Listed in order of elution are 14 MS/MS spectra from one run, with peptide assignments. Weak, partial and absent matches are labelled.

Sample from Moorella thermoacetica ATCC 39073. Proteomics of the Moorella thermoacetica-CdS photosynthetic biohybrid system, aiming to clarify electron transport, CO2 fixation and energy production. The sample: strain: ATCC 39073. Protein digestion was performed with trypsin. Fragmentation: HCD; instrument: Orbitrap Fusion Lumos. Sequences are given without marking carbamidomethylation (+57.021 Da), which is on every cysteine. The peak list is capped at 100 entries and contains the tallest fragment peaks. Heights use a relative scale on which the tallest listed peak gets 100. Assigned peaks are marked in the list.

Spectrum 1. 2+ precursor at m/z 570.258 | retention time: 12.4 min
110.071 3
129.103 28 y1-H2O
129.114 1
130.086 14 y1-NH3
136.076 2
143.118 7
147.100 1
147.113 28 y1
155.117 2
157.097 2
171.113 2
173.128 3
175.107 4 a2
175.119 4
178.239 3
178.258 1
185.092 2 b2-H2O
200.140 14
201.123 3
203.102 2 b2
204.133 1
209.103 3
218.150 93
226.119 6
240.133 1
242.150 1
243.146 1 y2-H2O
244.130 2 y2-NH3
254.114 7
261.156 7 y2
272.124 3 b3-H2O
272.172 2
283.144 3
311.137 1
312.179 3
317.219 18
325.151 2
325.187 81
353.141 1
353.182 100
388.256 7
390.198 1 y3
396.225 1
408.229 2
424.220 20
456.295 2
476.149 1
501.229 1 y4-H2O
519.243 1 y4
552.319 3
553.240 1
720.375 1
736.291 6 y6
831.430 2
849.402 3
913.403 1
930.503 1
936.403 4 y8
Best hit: TTSIGCEENK isolated at M+1 - 90%
Modifications: only the fixed ones; Share of listed intensity explained: 20%; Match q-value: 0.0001

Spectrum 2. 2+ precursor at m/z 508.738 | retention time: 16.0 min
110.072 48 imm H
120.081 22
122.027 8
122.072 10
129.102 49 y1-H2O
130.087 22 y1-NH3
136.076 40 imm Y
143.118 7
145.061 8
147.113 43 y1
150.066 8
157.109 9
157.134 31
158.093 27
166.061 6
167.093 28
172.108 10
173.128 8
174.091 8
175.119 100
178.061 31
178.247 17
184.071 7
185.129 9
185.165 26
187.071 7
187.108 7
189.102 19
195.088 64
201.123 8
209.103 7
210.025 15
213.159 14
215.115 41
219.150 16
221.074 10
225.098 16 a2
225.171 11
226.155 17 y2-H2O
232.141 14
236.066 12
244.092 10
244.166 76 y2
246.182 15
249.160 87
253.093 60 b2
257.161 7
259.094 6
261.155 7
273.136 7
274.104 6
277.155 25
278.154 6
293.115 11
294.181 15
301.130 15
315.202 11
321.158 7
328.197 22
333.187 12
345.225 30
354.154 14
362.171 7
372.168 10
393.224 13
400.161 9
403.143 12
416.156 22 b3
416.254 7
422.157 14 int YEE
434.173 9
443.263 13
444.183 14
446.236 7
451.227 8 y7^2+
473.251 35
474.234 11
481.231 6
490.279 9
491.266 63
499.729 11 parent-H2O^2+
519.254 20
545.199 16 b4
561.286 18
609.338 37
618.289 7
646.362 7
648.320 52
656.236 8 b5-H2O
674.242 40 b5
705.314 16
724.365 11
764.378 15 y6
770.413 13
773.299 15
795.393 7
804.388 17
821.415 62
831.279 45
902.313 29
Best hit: DHYEEVPK - 99%
Modifications: none; Share of listed intensity explained: 25%; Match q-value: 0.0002; Specificity: one end was not made by the enzyme

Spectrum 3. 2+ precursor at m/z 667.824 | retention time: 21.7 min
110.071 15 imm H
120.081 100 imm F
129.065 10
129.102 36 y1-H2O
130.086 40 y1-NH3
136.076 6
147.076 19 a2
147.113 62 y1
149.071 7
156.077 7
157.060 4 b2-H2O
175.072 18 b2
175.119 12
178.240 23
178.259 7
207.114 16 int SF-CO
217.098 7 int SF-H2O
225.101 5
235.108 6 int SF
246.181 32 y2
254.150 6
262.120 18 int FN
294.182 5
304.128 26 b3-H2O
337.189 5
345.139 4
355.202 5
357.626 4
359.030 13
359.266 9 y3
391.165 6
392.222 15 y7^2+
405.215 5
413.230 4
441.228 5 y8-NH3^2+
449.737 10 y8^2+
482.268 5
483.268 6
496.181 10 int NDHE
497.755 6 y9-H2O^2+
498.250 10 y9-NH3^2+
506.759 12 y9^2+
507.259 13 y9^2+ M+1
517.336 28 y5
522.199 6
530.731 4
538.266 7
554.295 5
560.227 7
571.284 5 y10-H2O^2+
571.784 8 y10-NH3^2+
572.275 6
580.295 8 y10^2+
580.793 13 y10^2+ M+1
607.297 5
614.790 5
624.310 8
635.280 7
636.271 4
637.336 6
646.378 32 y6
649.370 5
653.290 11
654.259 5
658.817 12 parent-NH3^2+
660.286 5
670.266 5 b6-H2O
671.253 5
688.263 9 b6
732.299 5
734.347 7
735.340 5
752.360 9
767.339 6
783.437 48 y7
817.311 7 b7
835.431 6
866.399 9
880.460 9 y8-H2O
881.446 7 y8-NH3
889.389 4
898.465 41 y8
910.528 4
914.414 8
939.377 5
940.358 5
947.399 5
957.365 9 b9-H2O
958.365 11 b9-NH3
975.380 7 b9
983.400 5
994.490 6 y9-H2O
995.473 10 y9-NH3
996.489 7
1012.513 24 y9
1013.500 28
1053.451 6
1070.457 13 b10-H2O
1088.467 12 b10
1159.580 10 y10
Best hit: SSFNDHEGTLVK isolated at M+1 - 99%
Modifications: none; Share of listed intensity explained: 69%; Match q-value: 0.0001

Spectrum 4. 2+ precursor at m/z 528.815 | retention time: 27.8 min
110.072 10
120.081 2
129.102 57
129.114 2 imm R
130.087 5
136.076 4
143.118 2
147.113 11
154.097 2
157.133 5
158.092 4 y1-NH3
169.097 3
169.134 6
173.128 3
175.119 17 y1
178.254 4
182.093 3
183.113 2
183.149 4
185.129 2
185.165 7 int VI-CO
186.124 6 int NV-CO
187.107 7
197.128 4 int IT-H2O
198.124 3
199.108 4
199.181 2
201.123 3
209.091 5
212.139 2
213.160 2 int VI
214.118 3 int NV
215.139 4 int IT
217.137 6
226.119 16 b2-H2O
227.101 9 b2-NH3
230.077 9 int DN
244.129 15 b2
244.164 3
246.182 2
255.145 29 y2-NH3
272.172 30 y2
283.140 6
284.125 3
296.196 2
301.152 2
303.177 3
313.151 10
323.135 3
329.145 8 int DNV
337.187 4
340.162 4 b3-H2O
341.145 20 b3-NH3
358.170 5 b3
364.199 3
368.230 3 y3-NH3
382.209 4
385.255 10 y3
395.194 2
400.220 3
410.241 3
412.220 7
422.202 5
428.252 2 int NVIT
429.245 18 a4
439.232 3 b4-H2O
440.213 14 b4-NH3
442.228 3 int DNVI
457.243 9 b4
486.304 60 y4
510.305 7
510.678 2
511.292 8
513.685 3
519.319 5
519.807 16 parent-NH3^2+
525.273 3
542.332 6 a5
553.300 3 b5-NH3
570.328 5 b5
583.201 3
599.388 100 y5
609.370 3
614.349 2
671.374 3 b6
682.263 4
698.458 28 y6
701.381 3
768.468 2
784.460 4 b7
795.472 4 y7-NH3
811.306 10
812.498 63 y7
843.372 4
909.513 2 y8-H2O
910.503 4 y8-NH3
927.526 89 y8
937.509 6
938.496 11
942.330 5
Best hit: KDNVITIPR isolated at M+1 - 70%; or KDNVLTIPR isolated at M+1 - 25%

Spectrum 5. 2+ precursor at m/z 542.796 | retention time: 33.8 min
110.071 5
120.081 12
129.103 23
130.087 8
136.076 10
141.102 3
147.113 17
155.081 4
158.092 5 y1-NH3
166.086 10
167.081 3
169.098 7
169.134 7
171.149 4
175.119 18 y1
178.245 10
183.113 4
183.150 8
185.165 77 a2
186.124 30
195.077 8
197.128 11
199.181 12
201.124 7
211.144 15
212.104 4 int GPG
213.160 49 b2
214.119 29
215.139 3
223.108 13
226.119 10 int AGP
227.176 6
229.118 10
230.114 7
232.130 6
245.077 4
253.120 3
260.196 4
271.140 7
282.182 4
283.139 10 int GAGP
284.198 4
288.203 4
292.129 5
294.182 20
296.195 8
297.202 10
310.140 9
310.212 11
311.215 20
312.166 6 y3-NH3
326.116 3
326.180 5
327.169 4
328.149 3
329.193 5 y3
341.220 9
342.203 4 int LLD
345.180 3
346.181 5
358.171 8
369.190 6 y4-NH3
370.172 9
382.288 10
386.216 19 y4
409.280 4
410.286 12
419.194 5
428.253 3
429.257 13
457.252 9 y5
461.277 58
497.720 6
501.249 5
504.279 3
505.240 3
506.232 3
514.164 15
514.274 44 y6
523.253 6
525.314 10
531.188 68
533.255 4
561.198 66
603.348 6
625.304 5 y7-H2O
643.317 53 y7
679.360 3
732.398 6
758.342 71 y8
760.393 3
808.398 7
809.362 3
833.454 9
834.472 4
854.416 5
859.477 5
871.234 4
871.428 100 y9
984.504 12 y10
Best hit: VLLDEGAGPGR isolated at M+1 - 99%
Modifications: none; Share of listed intensity explained: 39%; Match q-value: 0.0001

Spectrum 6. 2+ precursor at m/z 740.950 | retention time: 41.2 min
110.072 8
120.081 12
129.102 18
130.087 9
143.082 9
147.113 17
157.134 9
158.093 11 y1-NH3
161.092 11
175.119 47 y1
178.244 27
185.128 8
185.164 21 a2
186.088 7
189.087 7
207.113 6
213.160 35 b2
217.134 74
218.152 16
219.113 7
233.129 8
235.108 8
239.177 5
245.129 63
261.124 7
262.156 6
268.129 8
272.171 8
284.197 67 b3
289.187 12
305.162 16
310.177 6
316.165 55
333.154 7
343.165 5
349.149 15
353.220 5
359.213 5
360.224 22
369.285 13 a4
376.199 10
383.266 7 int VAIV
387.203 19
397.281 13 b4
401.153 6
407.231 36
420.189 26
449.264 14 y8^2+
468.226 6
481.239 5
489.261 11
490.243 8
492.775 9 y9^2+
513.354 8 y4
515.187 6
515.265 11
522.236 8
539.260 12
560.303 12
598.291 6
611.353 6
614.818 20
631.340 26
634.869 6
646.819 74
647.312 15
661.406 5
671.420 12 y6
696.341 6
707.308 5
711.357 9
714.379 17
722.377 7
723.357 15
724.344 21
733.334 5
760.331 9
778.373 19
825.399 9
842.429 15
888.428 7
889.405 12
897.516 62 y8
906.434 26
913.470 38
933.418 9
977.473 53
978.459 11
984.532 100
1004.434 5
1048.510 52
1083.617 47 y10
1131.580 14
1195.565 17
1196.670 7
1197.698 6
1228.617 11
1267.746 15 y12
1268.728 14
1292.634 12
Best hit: IVAIVSPESAPIKR isolated at M+1 - 99%
Modifications: none; Share of listed intensity explained: 22%; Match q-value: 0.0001

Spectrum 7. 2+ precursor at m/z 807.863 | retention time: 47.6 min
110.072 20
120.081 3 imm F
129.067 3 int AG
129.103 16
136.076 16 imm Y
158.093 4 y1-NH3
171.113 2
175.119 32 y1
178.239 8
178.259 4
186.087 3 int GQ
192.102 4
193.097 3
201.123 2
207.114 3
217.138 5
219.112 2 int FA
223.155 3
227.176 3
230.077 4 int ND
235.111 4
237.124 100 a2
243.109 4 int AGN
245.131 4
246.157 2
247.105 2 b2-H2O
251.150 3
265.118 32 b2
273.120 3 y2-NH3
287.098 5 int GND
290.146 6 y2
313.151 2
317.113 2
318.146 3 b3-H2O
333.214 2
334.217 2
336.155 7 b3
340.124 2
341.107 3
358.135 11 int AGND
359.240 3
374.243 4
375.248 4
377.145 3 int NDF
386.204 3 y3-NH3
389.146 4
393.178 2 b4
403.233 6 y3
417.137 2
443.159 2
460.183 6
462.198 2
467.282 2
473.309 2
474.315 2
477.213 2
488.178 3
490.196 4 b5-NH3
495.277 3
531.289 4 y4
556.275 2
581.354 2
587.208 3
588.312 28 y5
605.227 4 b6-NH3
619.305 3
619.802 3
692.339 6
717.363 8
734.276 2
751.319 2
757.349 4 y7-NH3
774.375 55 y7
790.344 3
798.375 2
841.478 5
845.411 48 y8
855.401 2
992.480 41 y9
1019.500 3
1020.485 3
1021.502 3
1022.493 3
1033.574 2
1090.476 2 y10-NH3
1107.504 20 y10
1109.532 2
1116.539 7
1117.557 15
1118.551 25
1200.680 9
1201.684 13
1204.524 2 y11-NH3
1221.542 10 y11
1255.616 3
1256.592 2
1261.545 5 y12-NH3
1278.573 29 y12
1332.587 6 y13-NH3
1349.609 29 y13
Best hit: TYAGNDFAGEGQLDR isolated at M+1 - 99%
Modifications: none; Share of listed intensity explained: 66%; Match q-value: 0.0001

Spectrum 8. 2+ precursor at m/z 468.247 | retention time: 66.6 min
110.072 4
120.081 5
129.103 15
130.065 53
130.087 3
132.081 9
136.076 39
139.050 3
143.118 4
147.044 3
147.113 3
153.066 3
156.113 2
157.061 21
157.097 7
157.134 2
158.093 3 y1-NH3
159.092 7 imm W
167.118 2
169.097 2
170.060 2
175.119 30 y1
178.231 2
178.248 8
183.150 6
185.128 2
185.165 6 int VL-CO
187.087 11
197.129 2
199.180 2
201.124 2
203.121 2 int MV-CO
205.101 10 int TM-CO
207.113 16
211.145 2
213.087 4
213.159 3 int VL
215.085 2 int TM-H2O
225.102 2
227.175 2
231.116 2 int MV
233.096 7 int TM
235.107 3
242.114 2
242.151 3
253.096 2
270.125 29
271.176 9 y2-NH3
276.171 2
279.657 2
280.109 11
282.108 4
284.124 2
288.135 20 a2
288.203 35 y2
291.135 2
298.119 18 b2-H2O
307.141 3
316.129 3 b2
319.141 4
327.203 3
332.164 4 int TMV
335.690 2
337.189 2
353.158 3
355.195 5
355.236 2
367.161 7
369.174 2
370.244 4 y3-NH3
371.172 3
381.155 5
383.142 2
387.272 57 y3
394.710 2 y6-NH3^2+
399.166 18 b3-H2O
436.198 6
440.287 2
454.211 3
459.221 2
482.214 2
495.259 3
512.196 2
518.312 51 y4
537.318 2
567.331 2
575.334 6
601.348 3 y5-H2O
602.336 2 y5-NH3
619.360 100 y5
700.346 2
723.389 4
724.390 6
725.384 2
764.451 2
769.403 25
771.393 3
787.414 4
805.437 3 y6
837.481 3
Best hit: EWTMVLR isolated at M+1 - 99%
Modifications: none; Share of listed intensity explained: 49%; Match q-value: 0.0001

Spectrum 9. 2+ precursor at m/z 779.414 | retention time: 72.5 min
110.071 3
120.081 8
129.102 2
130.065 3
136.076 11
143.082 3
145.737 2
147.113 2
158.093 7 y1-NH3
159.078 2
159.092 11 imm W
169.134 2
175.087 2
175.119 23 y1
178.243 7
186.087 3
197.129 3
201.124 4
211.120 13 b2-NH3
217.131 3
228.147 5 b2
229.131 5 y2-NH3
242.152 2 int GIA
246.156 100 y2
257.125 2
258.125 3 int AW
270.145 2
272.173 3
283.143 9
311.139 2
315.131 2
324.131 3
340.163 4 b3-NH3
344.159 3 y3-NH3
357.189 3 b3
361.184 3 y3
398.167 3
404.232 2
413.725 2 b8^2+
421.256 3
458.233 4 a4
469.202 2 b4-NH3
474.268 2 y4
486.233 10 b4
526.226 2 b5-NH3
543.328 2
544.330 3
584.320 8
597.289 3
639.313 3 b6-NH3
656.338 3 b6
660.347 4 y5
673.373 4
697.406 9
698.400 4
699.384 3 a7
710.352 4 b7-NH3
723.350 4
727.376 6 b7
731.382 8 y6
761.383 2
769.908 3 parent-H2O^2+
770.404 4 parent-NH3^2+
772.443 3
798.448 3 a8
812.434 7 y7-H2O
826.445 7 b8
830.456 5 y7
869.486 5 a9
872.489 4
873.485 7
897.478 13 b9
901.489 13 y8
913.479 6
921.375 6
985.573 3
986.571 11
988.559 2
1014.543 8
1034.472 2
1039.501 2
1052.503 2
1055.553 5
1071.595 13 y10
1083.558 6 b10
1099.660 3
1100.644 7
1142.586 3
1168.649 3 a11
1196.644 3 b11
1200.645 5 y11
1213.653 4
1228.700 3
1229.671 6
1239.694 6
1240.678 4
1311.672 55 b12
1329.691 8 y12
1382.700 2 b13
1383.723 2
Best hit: AREEGIAVAWLDAR isolated at M+1 - 99%
Modifications: none; Share of listed intensity explained: 63%; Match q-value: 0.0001

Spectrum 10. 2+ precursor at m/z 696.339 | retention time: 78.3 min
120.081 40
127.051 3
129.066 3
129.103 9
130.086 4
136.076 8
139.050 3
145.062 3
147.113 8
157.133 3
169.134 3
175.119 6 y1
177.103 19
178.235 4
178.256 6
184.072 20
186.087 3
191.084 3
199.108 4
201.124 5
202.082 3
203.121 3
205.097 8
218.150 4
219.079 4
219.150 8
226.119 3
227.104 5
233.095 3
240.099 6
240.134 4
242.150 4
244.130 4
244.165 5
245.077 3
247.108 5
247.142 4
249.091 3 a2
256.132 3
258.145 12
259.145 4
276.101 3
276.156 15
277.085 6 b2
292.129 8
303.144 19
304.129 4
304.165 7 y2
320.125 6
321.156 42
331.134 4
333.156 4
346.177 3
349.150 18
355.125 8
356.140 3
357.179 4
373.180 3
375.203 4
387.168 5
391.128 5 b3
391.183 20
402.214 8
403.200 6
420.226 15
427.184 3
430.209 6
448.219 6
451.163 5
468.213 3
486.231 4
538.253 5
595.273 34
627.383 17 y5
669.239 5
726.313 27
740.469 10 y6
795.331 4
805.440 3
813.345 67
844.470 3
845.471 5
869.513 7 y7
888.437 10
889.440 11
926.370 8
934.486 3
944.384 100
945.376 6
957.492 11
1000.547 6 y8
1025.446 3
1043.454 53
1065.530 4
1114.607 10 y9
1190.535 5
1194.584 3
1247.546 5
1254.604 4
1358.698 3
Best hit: M(+15.99)ENMELPLLER isolated at M+1 - 80%; or anything else - 20%

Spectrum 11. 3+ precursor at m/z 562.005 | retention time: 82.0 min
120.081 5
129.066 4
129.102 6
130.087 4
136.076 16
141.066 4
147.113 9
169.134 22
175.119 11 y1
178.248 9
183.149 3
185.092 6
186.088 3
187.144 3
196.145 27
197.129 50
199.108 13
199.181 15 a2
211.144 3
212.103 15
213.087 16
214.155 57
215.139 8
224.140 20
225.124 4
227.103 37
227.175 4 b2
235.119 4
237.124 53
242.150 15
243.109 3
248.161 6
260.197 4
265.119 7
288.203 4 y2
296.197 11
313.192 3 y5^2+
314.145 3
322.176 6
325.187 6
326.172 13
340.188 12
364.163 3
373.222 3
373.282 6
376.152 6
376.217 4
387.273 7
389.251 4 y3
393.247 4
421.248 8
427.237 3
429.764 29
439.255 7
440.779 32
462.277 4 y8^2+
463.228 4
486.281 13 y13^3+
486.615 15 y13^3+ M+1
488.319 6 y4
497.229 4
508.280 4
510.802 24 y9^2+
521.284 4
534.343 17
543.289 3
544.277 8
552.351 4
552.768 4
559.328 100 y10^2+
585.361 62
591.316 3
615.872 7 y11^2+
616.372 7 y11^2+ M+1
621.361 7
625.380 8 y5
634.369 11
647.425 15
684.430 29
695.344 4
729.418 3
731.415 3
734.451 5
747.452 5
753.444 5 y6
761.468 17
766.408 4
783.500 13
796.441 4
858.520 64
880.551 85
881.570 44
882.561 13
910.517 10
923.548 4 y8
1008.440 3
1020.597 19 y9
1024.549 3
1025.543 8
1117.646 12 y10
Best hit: LLPELPPGLQHVTLR isolated at M+1 - 99%
Modifications: none; Share of listed intensity explained: 20%; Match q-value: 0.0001

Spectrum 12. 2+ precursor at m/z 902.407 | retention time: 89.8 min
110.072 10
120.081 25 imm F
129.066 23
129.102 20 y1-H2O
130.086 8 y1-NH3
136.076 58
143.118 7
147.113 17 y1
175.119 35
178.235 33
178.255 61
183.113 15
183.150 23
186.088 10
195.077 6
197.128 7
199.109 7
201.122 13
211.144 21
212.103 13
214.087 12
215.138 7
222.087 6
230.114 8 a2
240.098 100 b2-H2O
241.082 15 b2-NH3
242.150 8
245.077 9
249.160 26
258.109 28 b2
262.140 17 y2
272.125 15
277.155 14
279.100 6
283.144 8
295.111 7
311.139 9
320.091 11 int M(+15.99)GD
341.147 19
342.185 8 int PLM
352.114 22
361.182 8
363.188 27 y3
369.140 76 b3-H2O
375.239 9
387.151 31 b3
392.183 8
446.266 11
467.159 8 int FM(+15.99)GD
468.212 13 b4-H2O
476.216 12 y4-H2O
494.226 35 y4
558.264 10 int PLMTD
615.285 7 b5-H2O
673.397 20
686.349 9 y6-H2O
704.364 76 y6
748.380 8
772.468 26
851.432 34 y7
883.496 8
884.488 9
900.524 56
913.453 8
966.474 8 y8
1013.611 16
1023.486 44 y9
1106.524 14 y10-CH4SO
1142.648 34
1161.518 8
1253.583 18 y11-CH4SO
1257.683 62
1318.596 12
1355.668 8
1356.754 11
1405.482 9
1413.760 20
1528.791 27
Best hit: EQEVFM(+15.99)GDFPLMTDK isolated at M+1 - 99%
Modifications: oxidation on M6; Share of listed intensity explained: 43%; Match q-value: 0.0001

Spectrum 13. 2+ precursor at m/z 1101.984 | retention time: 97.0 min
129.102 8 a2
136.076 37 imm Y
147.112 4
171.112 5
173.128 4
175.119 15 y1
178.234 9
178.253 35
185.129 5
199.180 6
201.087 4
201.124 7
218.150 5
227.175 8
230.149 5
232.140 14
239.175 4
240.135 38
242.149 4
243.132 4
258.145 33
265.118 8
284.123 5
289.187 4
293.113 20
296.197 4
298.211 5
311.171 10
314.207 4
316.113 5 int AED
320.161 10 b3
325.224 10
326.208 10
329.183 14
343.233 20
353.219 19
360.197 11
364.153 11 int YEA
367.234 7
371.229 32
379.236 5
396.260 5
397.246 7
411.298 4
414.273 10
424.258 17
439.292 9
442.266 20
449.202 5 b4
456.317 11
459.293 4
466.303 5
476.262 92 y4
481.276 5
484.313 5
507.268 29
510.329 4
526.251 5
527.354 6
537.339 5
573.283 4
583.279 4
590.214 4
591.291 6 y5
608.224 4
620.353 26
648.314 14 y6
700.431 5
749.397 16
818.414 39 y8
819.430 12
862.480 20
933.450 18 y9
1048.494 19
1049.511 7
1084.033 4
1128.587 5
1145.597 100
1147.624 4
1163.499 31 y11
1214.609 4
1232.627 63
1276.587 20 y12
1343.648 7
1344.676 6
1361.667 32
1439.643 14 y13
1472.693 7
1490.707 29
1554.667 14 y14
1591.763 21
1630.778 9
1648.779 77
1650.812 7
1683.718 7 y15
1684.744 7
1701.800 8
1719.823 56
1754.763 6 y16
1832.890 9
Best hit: GVYEAEDYIDDDGLGN(+0.98)GPFR - 99%
Modifications: deamidation on N16; Share of listed intensity explained: 24%; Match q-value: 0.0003

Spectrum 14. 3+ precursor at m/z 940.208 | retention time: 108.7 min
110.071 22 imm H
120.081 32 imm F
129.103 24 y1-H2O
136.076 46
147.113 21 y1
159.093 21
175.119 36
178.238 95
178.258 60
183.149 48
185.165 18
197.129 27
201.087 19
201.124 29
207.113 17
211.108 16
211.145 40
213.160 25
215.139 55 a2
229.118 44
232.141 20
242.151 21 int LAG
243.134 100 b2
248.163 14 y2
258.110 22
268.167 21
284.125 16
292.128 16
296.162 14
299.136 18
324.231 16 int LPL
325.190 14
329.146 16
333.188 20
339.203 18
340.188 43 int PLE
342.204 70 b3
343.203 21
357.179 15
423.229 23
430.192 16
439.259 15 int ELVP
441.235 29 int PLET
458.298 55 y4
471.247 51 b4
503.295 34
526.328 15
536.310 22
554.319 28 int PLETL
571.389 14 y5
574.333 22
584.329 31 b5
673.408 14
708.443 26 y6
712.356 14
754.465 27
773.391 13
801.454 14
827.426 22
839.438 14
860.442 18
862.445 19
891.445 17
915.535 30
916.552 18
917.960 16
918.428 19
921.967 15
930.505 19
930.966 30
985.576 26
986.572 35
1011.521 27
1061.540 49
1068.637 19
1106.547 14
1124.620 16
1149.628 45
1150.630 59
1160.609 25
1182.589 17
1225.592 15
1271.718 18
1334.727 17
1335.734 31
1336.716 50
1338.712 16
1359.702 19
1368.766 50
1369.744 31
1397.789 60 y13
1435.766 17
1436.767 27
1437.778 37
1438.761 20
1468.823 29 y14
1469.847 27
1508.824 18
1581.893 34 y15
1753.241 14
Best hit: LEVELVPLETLLAGADFVTVHLPLTK isolated at M+1 - 90%
Modifications: none; Share of listed intensity explained: 29%; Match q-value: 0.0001